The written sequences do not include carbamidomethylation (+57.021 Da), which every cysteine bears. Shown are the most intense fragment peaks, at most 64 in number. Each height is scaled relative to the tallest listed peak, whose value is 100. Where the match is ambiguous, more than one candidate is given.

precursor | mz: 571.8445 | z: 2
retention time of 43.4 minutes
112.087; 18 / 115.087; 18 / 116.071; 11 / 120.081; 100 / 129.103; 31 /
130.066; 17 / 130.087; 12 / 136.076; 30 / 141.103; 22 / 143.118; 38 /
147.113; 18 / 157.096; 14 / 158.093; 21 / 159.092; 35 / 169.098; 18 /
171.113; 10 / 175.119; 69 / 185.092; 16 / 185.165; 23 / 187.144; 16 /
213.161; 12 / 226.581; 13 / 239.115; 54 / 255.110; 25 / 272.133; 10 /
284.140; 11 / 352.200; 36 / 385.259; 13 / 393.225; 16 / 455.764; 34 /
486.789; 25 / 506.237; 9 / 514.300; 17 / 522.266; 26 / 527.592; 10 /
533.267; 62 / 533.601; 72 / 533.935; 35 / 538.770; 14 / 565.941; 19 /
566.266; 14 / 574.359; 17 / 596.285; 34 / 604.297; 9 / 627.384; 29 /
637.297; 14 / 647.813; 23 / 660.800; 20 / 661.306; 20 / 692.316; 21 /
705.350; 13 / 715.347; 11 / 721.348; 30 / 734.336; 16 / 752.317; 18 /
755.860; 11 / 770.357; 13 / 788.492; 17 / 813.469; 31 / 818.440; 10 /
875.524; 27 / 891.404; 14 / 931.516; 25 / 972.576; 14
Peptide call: GIPSTLGVLGTK
Conf.: fairly high
Close rivals: -
PTMs: none
Formula: C51H91N13O16
Calculated mass: 1141.6707 Da
Mass error: +3.3 ppm
Residues the ladder does not order: G1-I2, T5-L6, G7-T11
Peak assignments:
| m/z | ion |
|---|---|
| 129.103 | y1-H2O |
| 130.087 | y1-NH3 |
| 143.118 | a2 |
| 147.113 | y1 |
| 171.113 | b2 |
| 486.789 | y10^2 |
| 574.359 | y6 |
| 788.492 | y8 |
| 875.524 | y9 |
| 972.576 | y10 |
Likely also present: DRFSWLRDDEFAR (3+, m/z 571.61): y1 175.119, y3 393.225, b4 506.237, y4 522.266, y5 637.297, b5 692.316

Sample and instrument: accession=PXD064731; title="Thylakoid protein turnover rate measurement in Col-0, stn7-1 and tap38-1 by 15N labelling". Sample species: Arabidopsis thaliana. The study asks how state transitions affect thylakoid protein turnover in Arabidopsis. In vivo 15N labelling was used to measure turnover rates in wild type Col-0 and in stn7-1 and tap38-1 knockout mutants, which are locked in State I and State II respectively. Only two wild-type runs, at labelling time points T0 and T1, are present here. Sample conditions: strain: Col-0; genotype: wild type; treatment: 15N metabolic labelling. Protein digestion was performed with trypsin. Acquisition details: instrument Orbitrap Exploris 240, fragmentation HCD.